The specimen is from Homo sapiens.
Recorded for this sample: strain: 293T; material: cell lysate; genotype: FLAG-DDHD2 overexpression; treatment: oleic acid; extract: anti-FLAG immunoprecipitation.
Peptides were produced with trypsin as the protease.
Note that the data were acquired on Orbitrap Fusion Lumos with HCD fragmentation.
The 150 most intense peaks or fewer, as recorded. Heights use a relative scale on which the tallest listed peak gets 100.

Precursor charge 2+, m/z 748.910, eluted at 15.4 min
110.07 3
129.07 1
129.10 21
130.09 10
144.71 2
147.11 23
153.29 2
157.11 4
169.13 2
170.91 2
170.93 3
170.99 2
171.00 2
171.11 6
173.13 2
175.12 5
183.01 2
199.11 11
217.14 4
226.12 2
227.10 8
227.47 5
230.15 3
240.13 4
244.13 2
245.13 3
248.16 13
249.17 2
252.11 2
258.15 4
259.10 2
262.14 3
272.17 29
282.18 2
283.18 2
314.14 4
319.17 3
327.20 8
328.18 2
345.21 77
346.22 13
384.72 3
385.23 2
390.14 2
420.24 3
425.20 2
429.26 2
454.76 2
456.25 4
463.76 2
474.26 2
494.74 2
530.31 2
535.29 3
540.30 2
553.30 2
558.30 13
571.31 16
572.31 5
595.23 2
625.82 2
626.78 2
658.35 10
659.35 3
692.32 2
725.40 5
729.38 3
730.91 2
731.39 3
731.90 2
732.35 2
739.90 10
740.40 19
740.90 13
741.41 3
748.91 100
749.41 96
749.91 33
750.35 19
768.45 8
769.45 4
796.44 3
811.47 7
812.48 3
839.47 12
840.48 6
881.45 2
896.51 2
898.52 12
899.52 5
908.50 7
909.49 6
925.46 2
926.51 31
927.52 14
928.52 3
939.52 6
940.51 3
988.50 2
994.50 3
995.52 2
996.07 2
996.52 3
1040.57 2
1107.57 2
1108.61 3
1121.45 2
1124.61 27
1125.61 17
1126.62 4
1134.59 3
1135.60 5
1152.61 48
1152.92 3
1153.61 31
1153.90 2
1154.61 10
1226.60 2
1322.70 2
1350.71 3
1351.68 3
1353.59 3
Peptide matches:
* RNSVTPLASPEPTK: very high
PTMs: none | Molecular formula: C64H109N19O22 | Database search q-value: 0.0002 | Organism: Homo sapiens | Neutral mass: 1495.805 Da | Order not shown by the fragments: R1-V4, P6-L7
Annotated peaks: y1 = 147.11, y2 = 248.16, y3 = 345.21, y4 = 474.26, y5 = 571.31, y6 = 658.35, y7 = 729.38, y9 = 939.52, y10 = 1040.57, b5 = 558.30, b7 = 768.45, b7 2+ = 384.72, b8 = 839.47, b8 2+ = 420.24, b9 = 926.51, b9 2+ = 463.76, b11 = 1152.61, b13 = 1350.71, y1-H2O = 129.10, y1-NH3 = 130.09, y2-H2O = 230.15, y3-H2O = 327.20, y4-H2O = 456.25, y5-H2O = 553.30, y13-H2O = 1322.70, b5-H2O = 540.30, b9-H2O = 908.50, b9-H2O 2+ = 454.76, b11-H2O = 1134.59, b11-NH3 = 1135.60, a9 = 898.52, parent-H2O 2+ = 739.90, parent-NH3 2+ = 740.40, parent 2+ = 748.91, int TP-CO = 171.11, int TP = 199.11, int PE = 227.10, int SPE = 314.14, int PEPT = 425.20, y2 isotope = 249.17, y3 isotope = 346.22, y6 isotope = 659.35, parent-NH3 2+ isotope = 740.90, parent-NH3 2+ 2nd isotope = 741.41, parent 2+ isotope = 749.41, parent 2+ 2nd isotope = 749.91, b7 isotope = 769.45, b8 isotope = 840.48, a9 isotope = 899.52, b9 isotope = 927.52, b9 2nd isotope = 928.52, b11 isotope = 1153.61, b11 2nd isotope = 1154.61
Likely co-fragmented peptide: EDEKAEAPLAGDPR/2 at m/z 749.37, with y1 = 175.12, y2 = 272.17, y7 = 725.40, y8 = 796.44, y10 = 996.52, y11 = 1124.61